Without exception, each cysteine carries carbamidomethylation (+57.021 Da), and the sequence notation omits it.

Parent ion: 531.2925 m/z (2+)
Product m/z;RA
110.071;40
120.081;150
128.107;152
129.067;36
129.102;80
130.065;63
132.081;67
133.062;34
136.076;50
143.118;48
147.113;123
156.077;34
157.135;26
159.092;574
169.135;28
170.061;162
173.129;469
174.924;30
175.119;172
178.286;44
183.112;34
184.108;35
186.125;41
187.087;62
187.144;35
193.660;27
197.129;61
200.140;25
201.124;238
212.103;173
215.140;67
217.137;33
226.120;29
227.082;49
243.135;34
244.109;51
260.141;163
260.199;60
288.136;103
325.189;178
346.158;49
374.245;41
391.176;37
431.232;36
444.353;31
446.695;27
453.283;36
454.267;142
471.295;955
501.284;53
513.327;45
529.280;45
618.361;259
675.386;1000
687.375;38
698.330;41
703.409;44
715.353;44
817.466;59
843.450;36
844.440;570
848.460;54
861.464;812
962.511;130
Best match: VTWGFPNLK (99%)
PTMs: none | Calculated monoisotopic mass: 1060.5706 Da | Share of listed intensity explained: 76% | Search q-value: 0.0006 | Organism: Mus musculus | Residues the ladder does not order: none
Identified fragments: 120.081 (imm(F)), 129.102 (y1-H2O), 147.113 (y1), 159.092 (imm(W)), 173.129 (a2), 183.112 (b2-H2O), 184.108 (internal-PN-CO), 201.124 (b2), 212.103 (internal-PN), 244.109 (internal-WG), 260.141 (internal-TW-CO), 260.199 (y2), 288.136 (internal-TW), 325.189 (internal-PNL), 374.245 (y3), 391.176 (internal-WGF), 431.232 (y7^2), 453.283 (y4-H2O), 454.267 (y4-NH3), 471.295 (y4), 618.361 (y5), 675.386 (y6), 844.440 (y7-NH3), 861.464 (y7), 962.511 (y8)

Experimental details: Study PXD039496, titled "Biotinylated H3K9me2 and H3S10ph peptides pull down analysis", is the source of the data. The biological material was derived from Mus musculus. Experimental condition: strain: EGFP-SSC cell line; material: spermatogonial stem cell lysate; treatment: H3S10ph peptide bait; time: 48 h differentiation co-culture; extract: biotin-streptavidin peptide pull-down, on-bead digest. Digest: trypsin. MS used: Orbitrap Fusion Lumos. Multiply charged fragments may be listed at their singly charged m/z, since the data were charge-deconvoluted.